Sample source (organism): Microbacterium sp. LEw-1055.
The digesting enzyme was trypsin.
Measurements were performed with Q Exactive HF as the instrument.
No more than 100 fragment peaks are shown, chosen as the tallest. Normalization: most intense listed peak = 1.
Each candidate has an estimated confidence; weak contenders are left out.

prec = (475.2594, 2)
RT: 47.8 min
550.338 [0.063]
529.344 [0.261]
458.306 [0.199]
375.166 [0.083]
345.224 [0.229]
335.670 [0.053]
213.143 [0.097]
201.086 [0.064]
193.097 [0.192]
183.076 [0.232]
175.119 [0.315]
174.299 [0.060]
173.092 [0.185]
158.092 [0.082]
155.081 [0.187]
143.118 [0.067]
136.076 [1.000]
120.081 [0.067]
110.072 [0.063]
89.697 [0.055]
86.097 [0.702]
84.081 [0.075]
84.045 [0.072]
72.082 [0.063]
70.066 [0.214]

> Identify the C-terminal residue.
That is arginine (R).

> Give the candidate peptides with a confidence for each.
EAGYAIGLR [0.99]

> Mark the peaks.
Imm-E-H2O 84.05; Imm-L/I 86.10; Imm-Y 136.08; y1-NH3 158.09; a2 173.09; y1 175.12; b2-H2O 183.08; b2 201.09; y3 345.22; y4 458.31; y5 529.34

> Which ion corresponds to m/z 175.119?
mz=175.119; ion=y1; description=the last residue (R), charge 1+

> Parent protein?
Amino acid ABC transporter permease (NS220_00255, A0A147F204, Microbacterium testaceum), residues 167 to 175; the same sequence is also encoded elsewhere (other genes: 4).

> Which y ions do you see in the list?
y1, y3, y4 and y5.